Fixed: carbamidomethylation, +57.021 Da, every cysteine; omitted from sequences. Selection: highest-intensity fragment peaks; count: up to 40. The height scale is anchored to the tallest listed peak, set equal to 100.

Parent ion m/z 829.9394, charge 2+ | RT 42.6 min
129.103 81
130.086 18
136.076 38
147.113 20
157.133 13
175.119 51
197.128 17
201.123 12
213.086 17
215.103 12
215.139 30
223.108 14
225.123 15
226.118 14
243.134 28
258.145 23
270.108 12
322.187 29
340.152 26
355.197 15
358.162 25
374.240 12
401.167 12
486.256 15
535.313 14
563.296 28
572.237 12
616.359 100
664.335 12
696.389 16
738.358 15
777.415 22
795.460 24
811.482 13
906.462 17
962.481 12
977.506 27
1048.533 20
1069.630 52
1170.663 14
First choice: ELDMTPEKVIEVQK
Match confidence: secure
PTMs: none
Calculated mass: 1657.8597 Da
Precursor mass error: +2.8 ppm
Explained intensity: 54%
Bonds covered: 7 of 13
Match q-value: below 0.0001
Measured neutral mass: 1657.864 Da
Stretches of unproven order: E1-L2, P6-V9, I10-E11, V12-Q13
Assigned peaks: 129.10: y(1)-H2O | 130.09: y(1)-NH3 | 147.11: y(1) | 215.14: a(2) | 225.12: b(2)-H2O | 243.13: b(2) | 258.15: y(2)-NH3 | 340.15: b(3)-H2O | 355.20: int(PEK) | 358.16: b(3) | 374.24: y(3) | 486.26: y(4)-NH3 | 535.31: y(9)^2 | 572.24: b(5)-H2O | 616.36: y(5) | 696.39: int(PEKVIE) | 1069.63: y(9) | 1170.66: y(10)

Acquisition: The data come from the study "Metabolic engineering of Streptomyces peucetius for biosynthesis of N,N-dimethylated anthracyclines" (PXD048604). The origin of the sample is Streptomyces peucetius subsp. caesius. Proteolysis: trypsin. How were the spectra acquired? On Q Exactive HF, using HCD.